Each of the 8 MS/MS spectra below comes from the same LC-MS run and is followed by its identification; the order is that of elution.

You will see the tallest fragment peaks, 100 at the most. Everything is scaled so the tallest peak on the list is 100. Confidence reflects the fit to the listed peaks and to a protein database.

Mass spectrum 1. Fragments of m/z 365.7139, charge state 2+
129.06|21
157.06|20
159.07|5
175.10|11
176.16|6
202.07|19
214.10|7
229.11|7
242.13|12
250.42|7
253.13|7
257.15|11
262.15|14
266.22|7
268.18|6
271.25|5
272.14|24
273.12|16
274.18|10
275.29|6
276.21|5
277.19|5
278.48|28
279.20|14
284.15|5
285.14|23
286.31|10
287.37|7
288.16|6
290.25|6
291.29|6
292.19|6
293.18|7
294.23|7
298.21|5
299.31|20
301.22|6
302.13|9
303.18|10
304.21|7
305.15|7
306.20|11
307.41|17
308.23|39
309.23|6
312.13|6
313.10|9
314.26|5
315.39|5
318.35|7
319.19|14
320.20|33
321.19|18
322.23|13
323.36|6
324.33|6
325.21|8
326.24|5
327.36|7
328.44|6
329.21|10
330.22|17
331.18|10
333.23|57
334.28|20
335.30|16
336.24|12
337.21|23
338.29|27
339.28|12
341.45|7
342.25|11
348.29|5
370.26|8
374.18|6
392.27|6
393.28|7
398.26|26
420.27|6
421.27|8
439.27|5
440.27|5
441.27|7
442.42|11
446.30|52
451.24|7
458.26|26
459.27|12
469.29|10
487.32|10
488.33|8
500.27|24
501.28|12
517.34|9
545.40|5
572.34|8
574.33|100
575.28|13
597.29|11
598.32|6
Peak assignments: 175.10 (y1 +R) | 262.15 (y2 +S) | 333.23 (y3 +A) | 446.30 (y4 +L) | 517.34 (y5 +A) | 574.33 (y6 +G) | 157.06 (b2 +GV) | 214.10 (b3 +G) | 285.14 (b4 +A) | 398.26 (b5 +L) | 469.29 (b6 +A) | 500.27 (y5-NH3) | 451.24 (b6-H2O) | 129.06 (a2) | 575.28 (y6 iso1)
Best match: GVGALASR, very high, 99%
Theoretical neutral mass: 729.4133 Da; Matched intensity: 31%; Protein match: Mitochondrial carrier protein (TCDM_05286, V5BNM4)

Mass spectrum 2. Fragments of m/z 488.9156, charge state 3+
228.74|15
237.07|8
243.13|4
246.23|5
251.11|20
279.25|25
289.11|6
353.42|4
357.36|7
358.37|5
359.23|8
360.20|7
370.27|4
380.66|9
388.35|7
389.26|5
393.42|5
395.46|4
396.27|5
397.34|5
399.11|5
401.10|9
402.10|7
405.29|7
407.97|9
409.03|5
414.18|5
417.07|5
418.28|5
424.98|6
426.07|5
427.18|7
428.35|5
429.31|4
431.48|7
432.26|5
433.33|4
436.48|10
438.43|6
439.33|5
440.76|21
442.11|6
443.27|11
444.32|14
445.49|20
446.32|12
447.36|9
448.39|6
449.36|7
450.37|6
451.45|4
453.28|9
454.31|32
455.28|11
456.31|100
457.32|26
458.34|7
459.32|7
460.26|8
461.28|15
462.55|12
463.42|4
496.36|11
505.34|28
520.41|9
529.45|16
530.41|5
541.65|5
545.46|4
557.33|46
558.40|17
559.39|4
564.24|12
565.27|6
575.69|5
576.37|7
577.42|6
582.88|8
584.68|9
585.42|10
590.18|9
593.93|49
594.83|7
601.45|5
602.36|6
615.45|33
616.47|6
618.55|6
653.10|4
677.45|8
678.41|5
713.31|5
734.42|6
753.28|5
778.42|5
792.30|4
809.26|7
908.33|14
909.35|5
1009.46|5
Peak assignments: 246.23 (y2 +AR) | 359.23 (y3 +L) | 456.31 (y4 +P) | 228.74 (y4^2+) | 557.33 (y5 +T) | 529.45 (y10^2+) | 593.93 (y11^2+ +E) | 407.97 (b3 +DYE) | 809.26 (b7) | 908.33 (b8 +V) | 454.31 (b8^2+) | 1009.46 (b9 +T) | 505.34 (b9^2+) | 520.41 (y10-H2O^2+) | 496.36 (b9-H2O^2+) | 251.11 (a2) | 279.25 (b2 or y5^2+) | 457.32 (y4 iso1) | 558.40 (y5 iso1) | 909.35 (b8 iso1)
Best match: DYEGKDTVTPLAR, high, 85%; or DYEGKDTVTPIAR, very low, 15%
Theoretical neutral mass: 1463.7256 Da; Matched intensity: 44%

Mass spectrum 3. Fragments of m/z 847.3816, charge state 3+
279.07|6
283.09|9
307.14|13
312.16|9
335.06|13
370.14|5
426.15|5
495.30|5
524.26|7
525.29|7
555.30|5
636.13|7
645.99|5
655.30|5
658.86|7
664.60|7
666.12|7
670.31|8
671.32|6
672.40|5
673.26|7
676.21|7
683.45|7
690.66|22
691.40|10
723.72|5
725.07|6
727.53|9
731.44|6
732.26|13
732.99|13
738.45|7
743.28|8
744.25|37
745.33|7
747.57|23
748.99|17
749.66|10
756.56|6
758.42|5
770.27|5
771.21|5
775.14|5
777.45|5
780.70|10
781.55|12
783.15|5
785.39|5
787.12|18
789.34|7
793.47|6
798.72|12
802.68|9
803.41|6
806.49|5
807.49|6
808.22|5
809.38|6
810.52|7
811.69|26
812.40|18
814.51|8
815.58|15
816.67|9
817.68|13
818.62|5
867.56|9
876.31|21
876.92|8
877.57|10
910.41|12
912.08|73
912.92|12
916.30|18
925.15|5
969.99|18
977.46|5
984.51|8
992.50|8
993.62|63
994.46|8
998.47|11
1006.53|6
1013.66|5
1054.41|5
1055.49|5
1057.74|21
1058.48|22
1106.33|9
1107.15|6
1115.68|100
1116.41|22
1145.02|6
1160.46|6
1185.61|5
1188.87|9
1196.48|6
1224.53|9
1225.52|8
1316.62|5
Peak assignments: 910.41 (y8) | 1224.53 (y11 +PGC(cam)) | 747.57 (y13^2+ +IR) | 876.31 (y15^2+ +EE) | 912.08 (y16^2+ +A) | 993.62 (y17^2+ +Y) | 1058.48 (y18^2+ +E) | 1115.68 (y19^2+ +D) | 744.25 (y19^3+) | 426.15 (b3 +YFD) | 789.34 (b6 +EYA) | 1160.46 (b9 +EEI) | 1316.62 (b10 +R) | 658.86 (b10^2+) | 867.56 (y15-H2O^2+) | 283.09 (a2) | 1225.52 (y11 iso1)
Best match: YFDEYAEEIRPGC(cam)PTYDSISK, very high, 99%
Theoretical neutral mass: 2539.1213 Da; Matched intensity: 36%; Protein match: Nitrilase (TCDM_07931, V5B8Z7)

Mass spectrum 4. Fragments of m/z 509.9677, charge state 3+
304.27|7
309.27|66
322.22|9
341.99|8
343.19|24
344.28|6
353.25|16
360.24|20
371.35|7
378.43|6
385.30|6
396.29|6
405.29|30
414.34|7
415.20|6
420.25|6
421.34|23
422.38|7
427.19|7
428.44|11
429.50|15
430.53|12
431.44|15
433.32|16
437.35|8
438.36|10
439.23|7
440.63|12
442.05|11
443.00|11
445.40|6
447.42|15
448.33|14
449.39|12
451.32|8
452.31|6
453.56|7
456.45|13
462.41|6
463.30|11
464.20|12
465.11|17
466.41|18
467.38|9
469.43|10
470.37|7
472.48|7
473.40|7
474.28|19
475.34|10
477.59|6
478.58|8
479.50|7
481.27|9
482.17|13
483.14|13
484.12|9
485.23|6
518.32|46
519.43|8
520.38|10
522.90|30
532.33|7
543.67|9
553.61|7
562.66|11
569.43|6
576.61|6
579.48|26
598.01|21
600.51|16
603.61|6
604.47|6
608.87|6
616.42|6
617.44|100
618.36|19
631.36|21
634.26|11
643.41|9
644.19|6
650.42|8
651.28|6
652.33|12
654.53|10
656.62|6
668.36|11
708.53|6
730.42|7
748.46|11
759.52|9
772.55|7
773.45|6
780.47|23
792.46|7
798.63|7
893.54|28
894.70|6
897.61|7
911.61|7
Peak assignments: 421.34 (y3 +FVR) | 520.38 (y4 +V) | 617.44 (y5 +P) | 309.27 (y5^2+) | 730.42 (y6 +I) | 522.90 (y9^2+ +GEK) | 579.48 (y10^2+ +I) | 643.41 (y11^2+ +Q) | 911.61 (b8) | 456.45 (b8^2+) | 422.38 (y3 iso1) | 618.36 (y5 iso1)
Best match: ELQIGEKIPVFVR, very high, 99%
Theoretical neutral mass: 1526.8821 Da; Matched intensity: 25%

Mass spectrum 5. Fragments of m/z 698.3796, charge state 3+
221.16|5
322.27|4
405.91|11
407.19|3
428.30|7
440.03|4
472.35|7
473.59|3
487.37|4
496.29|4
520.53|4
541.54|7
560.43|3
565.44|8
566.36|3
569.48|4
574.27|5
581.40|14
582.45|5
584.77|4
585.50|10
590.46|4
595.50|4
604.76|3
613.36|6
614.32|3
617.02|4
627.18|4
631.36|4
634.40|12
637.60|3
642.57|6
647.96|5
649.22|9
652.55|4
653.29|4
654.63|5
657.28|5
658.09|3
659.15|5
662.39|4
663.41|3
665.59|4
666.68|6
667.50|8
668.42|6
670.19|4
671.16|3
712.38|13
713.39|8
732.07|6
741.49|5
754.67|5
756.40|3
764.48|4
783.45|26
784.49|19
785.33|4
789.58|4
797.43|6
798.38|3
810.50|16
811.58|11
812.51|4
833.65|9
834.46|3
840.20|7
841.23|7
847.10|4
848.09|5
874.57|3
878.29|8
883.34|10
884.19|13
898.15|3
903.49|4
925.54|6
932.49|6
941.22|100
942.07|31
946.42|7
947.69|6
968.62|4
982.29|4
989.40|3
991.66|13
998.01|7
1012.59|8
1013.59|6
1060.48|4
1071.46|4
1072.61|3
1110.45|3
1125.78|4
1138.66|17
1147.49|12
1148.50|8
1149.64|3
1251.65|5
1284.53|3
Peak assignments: 472.35 (y4) | 585.50 (y5 +I) | 810.50 (y7 +PQ) | 405.91 (y7^2+) | 925.54 (y8 +D) | 1012.59 (y9 +S) | 1125.78 (y10 +I) | 883.34 (y16^2+) | 941.22 (y17^2+ +D) | 631.36 (b6)
Best match: VLDSTDTHVISDPQIALLR, very high, 99%
Theoretical neutral mass: 2092.1164 Da; Matched intensity: 24%; Protein match: SAM domain-containing protein (TCDM_00291, V5C230)

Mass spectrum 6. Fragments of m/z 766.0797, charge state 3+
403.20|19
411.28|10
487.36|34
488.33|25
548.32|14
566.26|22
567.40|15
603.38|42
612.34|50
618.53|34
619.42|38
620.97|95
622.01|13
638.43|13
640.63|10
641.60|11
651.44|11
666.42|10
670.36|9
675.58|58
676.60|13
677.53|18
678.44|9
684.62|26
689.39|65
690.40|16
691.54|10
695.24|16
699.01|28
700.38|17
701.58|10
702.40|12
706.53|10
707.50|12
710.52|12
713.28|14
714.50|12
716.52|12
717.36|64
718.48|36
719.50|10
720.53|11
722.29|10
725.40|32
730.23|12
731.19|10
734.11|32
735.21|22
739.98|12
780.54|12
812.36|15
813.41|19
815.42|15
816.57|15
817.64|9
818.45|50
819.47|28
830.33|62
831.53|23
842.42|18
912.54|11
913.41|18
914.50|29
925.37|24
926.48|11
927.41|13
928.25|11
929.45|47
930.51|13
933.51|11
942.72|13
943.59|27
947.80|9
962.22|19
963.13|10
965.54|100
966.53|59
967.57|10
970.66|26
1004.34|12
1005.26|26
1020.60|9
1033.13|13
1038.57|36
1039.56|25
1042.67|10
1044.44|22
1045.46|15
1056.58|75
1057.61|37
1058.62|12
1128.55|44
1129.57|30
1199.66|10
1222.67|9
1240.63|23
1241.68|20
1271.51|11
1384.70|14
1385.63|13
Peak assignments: 603.38 (y5) | 717.36 (y6 +N) | 929.45 (y8 +VL) | 1042.67 (y9 +I) | 1240.63 (y11 +PT) | 620.97 (y11^2+) | 677.53 (y12^2+ +I) | 913.41 (y18^2+) | 970.66 (y20^2+ +GG) | 943.59 (b12) | 1056.58 (b13 +I) | 684.62 (b16^2+ +PTI) | 1222.67 (y11-H2O) | 675.58 (b16-H2O^2+) | 734.11 (y13^2+ or b17^2+) | 812.36 (b11-H2O or y7-H2O) | 830.33 (y7 or b11) | 718.48 (y6 iso1) | 930.51 (y8 iso1) | 1057.61 (b13 iso1) | 1241.68 (y11 iso1)
Best match: AATLGGGSGASLIPTIVLNDQANR, high, 90%
Theoretical neutral mass: 2295.2183 Da; Matched intensity: 33%; Protein match: Heat shock protein 70 (Hsp70) (TCDM_06223, V5DD81)

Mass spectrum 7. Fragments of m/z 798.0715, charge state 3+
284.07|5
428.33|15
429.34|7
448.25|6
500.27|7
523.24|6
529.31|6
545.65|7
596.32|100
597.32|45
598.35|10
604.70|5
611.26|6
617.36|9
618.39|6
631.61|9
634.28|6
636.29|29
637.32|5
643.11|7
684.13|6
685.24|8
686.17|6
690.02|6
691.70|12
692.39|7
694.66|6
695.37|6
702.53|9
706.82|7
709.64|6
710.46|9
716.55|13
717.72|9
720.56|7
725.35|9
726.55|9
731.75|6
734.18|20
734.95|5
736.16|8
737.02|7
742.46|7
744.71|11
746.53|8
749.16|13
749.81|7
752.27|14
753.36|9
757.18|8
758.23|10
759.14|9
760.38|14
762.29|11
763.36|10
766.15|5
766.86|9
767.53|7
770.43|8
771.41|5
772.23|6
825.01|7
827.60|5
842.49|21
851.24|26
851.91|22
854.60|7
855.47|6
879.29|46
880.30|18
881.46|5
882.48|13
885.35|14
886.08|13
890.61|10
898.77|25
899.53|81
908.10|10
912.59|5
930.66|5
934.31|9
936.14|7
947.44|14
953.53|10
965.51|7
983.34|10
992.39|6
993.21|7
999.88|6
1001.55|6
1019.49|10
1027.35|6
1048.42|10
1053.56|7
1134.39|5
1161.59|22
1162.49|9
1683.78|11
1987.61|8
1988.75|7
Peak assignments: 428.33 (y4) | 596.32 (y6 +PA) | 879.29 (y17^2+) | 523.24 (b4) | 636.29 (b5 +I) | 706.82 (b12^2+) | 1683.78 (b15 +VDG) | 842.49 (b15^2+) | 898.77 (b16^2+ +I) | 947.44 (b17^2+ +P) | 983.34 (b18^2+ +A) | 692.39 (y7-NH3) | 597.32 (y6 iso1) | 637.32 (b5 iso1)
Best match: EVFFIPSEGVFC(cam)VDGIPAPGVR, high, 90%
Theoretical neutral mass: 2391.1933 Da; Matched intensity: 29%; Protein match: Pantothenate kinase subunit (TCDM_08600, V5D802)

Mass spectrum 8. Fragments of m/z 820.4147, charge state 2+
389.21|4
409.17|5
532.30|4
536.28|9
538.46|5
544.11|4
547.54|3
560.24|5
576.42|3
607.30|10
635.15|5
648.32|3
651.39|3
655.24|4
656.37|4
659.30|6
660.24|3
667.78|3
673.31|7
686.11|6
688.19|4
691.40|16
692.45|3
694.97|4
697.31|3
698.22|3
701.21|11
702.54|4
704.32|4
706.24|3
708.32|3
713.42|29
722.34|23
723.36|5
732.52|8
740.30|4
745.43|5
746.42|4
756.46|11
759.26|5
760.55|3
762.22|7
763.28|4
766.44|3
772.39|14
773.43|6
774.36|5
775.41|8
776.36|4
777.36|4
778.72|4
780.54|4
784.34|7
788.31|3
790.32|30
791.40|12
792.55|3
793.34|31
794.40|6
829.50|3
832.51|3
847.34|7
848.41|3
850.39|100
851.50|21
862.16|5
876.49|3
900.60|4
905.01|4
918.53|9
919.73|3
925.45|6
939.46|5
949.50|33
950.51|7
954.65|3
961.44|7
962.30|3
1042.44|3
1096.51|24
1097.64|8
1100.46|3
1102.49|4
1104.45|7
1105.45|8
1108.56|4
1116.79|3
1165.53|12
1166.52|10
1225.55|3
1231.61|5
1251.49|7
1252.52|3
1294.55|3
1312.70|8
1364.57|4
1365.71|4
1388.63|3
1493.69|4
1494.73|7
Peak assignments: 389.21 (y3 +LEK) | 536.28 (y4 +F) | 607.30 (y5 +A) | 722.34 (y6 +D) | 793.34 (y7 +A) | 850.39 (y8 +G) | 949.50 (y9 +V) | 1096.51 (y10 +F) | 1225.55 (y11 +E) | 1312.70 (y12 +S) | 713.42 (y13^2+ +I) | 691.40 (b6) | 790.32 (b7 +V) | 847.34 (b8 +G) | 918.53 (b9 +A) | 1104.45 (b11 +DA) | 1251.49 (b12 +F) | 1364.57 (b13 +L) | 1493.69 (b14 +E) | 775.41 (y7-H2O) | 673.31 (b6-H2O) | 772.39 (b7-H2O) | 692.45 (b6 iso1) | 723.36 (y6 iso1) | 773.43 (b7-H2O iso1) | 791.40 (b7 iso1) | 794.40 (y7 iso1) | 848.41 (b8 iso1) | 851.50 (y8 iso1) | 950.51 (y9 iso1) | 1097.64 (y10 iso1) | 1252.52 (b12 iso1) | 1365.71 (b13 iso1)
Best match: DVISEFVGADAFLEK, very high, 99%
Theoretical neutral mass: 1638.8141 Da; Matched intensity: 60%; Protein match: Peptidase M20 dimerisation domain-containing protein (TCDM_08130, V5D8V4)

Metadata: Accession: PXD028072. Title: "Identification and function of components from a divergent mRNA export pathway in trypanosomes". This one is from Trypanosoma cruzi Dm28c. The digest was prepared with trypsin. Instrument: LTQ Orbitrap XL ETD. Fragment tolerance: 0.5 m/z.